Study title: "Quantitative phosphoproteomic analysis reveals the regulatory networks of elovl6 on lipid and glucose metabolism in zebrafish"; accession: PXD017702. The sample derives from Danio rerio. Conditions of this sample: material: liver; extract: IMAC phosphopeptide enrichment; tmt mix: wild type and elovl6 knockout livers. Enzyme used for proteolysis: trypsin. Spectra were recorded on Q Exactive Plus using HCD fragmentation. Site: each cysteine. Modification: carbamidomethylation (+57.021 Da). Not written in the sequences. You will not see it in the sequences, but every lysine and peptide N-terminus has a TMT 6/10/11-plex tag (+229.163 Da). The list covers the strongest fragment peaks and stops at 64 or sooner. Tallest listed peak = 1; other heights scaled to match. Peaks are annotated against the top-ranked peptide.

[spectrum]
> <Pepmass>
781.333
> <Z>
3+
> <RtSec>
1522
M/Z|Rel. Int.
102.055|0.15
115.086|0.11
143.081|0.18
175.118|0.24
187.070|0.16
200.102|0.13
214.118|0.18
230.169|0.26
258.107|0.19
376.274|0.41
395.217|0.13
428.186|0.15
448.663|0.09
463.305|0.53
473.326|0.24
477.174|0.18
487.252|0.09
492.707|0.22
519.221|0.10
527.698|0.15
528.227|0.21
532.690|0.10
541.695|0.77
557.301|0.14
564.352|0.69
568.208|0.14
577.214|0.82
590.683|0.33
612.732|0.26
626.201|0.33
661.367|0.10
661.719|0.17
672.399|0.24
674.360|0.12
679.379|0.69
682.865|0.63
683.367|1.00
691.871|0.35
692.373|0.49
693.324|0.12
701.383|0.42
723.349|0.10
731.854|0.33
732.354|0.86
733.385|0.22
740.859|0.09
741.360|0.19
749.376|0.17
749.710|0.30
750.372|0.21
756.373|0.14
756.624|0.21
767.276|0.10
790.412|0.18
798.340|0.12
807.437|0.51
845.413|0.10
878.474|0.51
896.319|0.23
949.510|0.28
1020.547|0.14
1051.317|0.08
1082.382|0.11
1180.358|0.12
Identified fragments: y4 = 679.379 | y3 = 564.352 | y2 = 463.305 | y5 = 807.437 | y6 = 878.474 | y1 = 376.274 | y7 = 949.510 | intact tag = 230.169 | b6-98 = 896.319 | GEA internal = 258.107 | AAA internal = 214.118 | y5-17 = 790.412 | imm(E) = 102.055 | y8 = 1020.547 | y5-18(2+) = 395.217 | b8 = 1180.358 | b8-98 = 1082.382 | b5-98 = 767.276 | y4-18 = 661.367 | b7 = 1051.317
Peptide candidates:
  DES[Phospho]GS[Phospho]EGEAAAAAQDTSK [0.99]
Modified residues: phosphorylation on S3 and phosphorylation on S5
Molecular formula: C82[13C]8H148N22[15N]2O44P2
Explained intensity: 32%
Bond coverage: 10 of 17
Precursor neutral mass: 2340.977 Da